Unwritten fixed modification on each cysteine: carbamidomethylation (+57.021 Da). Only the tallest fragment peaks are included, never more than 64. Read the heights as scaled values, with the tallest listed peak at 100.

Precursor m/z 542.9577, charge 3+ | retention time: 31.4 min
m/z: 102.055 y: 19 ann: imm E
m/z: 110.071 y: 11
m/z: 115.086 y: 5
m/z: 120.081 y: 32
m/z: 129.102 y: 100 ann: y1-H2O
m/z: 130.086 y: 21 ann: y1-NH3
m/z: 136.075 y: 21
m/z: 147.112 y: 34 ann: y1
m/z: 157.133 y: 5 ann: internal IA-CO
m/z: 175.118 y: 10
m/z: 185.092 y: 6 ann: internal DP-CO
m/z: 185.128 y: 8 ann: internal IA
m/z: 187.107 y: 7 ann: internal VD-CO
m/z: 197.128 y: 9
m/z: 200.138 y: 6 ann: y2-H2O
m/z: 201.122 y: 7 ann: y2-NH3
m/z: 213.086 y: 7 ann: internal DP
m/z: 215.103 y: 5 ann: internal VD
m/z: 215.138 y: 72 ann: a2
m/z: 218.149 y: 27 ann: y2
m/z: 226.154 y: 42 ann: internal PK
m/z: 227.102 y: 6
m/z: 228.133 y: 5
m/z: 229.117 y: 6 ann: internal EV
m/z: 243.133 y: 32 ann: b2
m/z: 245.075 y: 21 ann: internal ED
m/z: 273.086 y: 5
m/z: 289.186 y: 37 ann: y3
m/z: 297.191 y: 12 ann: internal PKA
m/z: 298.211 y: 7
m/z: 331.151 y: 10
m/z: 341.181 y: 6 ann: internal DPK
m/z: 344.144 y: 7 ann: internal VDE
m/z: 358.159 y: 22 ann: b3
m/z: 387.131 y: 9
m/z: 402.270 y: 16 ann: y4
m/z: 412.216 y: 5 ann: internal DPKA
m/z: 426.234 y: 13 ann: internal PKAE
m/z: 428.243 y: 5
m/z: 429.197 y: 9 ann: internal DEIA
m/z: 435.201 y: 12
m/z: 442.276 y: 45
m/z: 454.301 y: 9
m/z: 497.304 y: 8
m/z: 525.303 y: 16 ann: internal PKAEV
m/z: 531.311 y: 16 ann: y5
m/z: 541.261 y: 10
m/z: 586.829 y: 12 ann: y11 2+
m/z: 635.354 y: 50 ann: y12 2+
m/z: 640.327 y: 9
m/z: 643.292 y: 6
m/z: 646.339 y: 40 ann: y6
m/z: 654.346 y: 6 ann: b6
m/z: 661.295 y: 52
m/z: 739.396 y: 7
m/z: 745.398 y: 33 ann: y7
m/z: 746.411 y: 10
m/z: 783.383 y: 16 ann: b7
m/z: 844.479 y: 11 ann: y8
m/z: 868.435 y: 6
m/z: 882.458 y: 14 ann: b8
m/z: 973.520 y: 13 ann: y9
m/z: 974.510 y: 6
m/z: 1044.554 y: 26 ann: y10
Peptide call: LEDPKAEVVDEIAAK (0.99)
Modifications: none | Formula: C71H119N17O26 | Mass error: +0.0 ppm | Explained intensity: 72% | Bond coverage: 13 of 14 | Source protein: Nuclear protein localization protein 4 homolog (NPLOC4, Q8TAT6) | Residues: 288-302 | Organism: Homo sapiens | Observed mass: 1625.851 Da | Stretches of unproven order: L1-E2

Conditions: Species: Homo sapiens. The fragments were produced by HCD.